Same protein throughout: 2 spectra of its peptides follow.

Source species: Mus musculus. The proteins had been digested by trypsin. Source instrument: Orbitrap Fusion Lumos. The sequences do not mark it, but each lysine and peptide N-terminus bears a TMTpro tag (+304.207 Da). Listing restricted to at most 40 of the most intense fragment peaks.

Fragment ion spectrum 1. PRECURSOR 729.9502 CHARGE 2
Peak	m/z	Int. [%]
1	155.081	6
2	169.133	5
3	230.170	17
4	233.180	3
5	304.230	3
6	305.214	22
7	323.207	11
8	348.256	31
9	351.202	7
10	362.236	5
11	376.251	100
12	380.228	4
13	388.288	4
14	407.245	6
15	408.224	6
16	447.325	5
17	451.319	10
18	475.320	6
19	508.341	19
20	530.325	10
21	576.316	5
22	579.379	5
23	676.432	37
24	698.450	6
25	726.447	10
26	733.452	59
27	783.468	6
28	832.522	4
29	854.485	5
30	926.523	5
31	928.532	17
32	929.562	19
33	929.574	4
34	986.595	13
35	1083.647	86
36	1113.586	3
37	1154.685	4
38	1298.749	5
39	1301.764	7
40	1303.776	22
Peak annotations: [(155.081, "int(PG)"), (305.214, "cleaved tag"), (348.256, "a1"), (351.202, "int(PGPV)"), (376.251, "b1"), (408.224, "int(PGPVG)"), (451.319, "y1"), (508.341, "y2"), (530.325, "b3"), (579.379, "y3"), (676.432, "y4"), (698.450, "a5"), (726.447, "b5"), (733.452, "y5"), (783.468, "b6"), (832.522, "y6"), (929.574, "y7"), (986.595, "y8"), (1083.647, "y9")]
Proposed sequence: APGPVGPAGK
Match confidence: 0.99

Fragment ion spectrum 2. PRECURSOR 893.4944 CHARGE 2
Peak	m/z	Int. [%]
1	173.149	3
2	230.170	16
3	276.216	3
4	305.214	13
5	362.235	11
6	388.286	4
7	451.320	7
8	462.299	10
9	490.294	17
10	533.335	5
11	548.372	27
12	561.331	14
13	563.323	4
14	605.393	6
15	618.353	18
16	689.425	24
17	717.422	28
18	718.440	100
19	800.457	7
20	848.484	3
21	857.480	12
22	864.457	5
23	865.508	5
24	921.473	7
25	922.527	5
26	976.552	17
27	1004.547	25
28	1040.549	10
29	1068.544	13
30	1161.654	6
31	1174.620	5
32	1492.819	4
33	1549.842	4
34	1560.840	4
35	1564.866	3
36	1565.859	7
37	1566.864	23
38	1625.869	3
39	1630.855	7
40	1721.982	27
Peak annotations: [(305.214, "cleaved tag"), (362.235, "b1"), (451.320, "y1"), (462.299, "a2"), (490.294, "b2"), (533.335, "a3"), (548.372, "y2"), (561.331, "b3"), (605.393, "y3"), (618.353, "b4"), (689.425, "a5"), (717.422, "b5"), (718.440, "y4"), (800.457, "b6-CH4SO"), (848.484, "y5-NH3"), (857.480, "b7-CH4SO"), (864.457, "b6"), (865.508, "y5"), (921.473, "b7"), (922.527, "y6"), (1004.547, "b8-CH4SO"), (1040.549, "a8"), (1068.544, "b8"), (1161.654, "y9-CH4SO"), (1174.620, "b10-CH4SO")]
Proposed sequence: GQAGVM(ox)GFP(ox)GPK
Match confidence: 0.90

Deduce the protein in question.
Collagen alpha-1(I) chain (Col1a1, P11087).

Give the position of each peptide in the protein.
GQAGVMGFPGPK (564-575), APGPVGPAGK (1042-1051).

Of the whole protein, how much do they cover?
Sequence coverage: 22/1453 residues, 2%.